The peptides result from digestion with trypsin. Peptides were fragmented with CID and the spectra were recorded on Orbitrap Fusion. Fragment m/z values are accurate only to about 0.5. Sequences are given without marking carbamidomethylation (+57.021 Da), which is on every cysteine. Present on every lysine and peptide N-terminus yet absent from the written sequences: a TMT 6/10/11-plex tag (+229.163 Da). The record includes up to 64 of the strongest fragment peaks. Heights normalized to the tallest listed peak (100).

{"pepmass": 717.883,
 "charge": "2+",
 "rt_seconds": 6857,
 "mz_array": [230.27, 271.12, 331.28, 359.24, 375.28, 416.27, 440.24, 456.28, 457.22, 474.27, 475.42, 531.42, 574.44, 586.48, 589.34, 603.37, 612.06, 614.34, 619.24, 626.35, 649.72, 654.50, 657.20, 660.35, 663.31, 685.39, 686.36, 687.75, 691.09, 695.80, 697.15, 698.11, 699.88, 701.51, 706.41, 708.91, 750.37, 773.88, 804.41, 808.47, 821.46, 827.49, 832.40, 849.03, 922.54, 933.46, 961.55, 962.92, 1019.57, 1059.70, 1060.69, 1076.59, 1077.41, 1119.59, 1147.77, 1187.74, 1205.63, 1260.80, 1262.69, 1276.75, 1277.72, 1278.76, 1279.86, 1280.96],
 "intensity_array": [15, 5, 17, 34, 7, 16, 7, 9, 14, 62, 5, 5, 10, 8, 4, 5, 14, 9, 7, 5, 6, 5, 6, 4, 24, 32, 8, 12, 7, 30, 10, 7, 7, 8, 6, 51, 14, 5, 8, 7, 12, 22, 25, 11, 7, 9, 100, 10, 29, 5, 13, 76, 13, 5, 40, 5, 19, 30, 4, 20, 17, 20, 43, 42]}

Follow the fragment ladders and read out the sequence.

The precursor, m/z 717.883 with charge state 2+, has neutral mass 1433.751 Da.

The y ions, taken from the C-terminus, build up from water plus a proton (19.018):
y? 474.27: +455.25 = unidentified residues
y? 603.37: +129.10 = E
y? 750.37: +147.00 = F
y? 821.46: +71.09 = A
y? 922.54: +101.08 = T
y? 1019.57: +97.03 = P
y? 1076.59: +57.02 = G
How far from the last y ion to MH+? 358.17 = E with the terminal +229.16

b series, N-terminal end first, starting from the mass of a proton (1.007):
b1 359.24: +358.23 = E with the terminal +229.16
b2 416.27: +57.03 = G
b4 614.34: +198.07 = a gap (could be P + T, or V + V, in either order)
b5 685.39: +71.05 = A
b6 832.40: +147.01 = F
b7 961.55: +129.15 = E
b8 1147.77: +186.22 = W
b9 1260.80: +113.03 = L/I
Step from the final b ion to the whole peptide (MH+ - H2O): 155.95 = R

Assigned peptide EGPTAFEWLR, theoretical mass 1433.751 Da. The ladders do not distinguish L from I.

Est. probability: 99%
Marked peaks:
ion	m/z
y3	474.27
y4	603.37
y5	750.37
y6	821.46
y7	922.54
y8	1019.57
y9	1076.59
b1	359.24
b2	416.27
b4	614.34
b5	685.39
b6	832.40
b7	961.55
b8	1147.77
b9	1260.80
y2-17	271.12
y3-18	456.28
y3-17	457.22
y9-17	1059.70
a1	331.28
a8	1119.59
precursor-18^2	708.91
y3 iso1	475.42
b5 iso1	686.36
y9 iso1	1077.41